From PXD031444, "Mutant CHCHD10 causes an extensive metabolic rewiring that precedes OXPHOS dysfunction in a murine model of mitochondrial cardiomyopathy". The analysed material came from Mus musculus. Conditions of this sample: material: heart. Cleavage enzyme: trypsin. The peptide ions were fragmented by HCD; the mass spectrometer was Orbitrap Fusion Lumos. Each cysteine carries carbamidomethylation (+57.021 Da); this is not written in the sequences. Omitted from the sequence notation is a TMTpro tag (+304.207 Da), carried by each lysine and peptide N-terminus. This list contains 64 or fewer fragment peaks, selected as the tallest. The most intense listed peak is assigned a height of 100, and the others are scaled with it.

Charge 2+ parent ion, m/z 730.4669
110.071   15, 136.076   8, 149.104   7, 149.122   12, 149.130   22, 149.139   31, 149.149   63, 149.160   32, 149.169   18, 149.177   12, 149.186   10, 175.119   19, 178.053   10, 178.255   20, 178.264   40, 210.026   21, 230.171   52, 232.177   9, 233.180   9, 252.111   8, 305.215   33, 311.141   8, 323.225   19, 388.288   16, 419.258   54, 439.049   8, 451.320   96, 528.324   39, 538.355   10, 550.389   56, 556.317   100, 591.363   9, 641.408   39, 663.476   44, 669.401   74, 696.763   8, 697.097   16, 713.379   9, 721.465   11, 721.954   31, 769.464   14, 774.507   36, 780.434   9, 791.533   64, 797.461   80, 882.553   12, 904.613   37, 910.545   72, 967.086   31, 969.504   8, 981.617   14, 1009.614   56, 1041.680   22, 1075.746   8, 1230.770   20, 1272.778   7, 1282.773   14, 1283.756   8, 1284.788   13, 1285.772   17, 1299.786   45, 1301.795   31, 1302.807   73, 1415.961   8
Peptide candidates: {"NHIQLVK": 0.99}
Mods: only the fixed ones
Calculated mass: 1458.9168 Da
Precursor mass error: +1.7 ppm
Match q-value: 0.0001
From protein: Diablo IAP-binding mitochondrial protein (Diablo, Q9JIQ3)
Residues whose order the peaks leave open: none
Peak annotations: 451.32 y(1), 550.39 y(2), 663.48 y(3), 791.53 y(4), 904.61 y(5), 1041.68 y(6), 419.26 b(1), 556.32 b(2), 669.40 b(3), 797.46 b(4), 910.55 b(5), 1009.61 b(6), 774.51 y(4)-NH3, 780.43 b(4)-NH3, 528.32 a(2), 641.41 a(3), 769.46 a(4), 882.55 a(5), 981.62 a(6), 721.47 precursor-H2O++, 721.95 precursor-NH3++, 110.07 imm H, 305.22 intact tag